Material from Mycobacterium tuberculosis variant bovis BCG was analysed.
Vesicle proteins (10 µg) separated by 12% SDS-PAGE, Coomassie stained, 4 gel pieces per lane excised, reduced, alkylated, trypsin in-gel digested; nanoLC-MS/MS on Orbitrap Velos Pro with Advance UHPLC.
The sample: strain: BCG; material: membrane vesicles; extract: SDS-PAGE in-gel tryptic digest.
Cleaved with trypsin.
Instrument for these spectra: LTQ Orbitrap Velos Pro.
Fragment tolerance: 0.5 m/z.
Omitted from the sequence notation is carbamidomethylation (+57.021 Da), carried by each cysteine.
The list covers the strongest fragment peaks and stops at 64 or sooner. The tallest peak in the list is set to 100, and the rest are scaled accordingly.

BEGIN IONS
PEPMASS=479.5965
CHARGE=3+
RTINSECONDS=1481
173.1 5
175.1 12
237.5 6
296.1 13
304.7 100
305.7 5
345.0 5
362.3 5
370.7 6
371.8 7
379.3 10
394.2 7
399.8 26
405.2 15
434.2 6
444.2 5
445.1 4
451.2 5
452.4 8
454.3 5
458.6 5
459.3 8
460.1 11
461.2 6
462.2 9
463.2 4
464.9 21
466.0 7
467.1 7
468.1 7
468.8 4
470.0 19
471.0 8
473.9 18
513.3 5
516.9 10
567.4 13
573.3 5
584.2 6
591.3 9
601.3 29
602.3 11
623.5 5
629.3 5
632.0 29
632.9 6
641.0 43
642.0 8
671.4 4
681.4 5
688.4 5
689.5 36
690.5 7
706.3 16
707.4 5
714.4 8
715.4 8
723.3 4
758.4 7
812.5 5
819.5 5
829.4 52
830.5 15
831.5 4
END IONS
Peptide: RFTPVIDNYRR (99%)
Modified residues: none
Elemental formula: C64H101N21O17
Calculated monoisotopic mass: 1435.7684 Da
Precursor mass error: -0.5 ppm
Bonds covered: 7 of 10
From protein: Hydrophilic compounds import ATP-binding/permease protein BacA (bacA, P9WQI9)
Protein's organism: Mycobacterium tuberculosis
Measured neutral mass: 1435.768 Da
Order not shown by the fragments: P4-V5, N8-R10
Interpreted peaks: 175.1 -> y1, 304.7 -> y4++, 723.3 -> y5, 362.3 -> y5++, 516.9 -> y8++, 567.4 -> y9++, 641.0 -> y10++, 405.2 -> b3, 601.3 -> b5, 714.4 -> b6, 829.4 -> b7, 591.3 -> y4-NH3, 706.3 -> y5-NH3, 632.0 -> b10++ or y10-H2O++, 473.9 -> p-H2O+++, 602.3 -> b5 isotope, 707.4 -> y5-NH3 isotope, 830.5 -> b7 isotope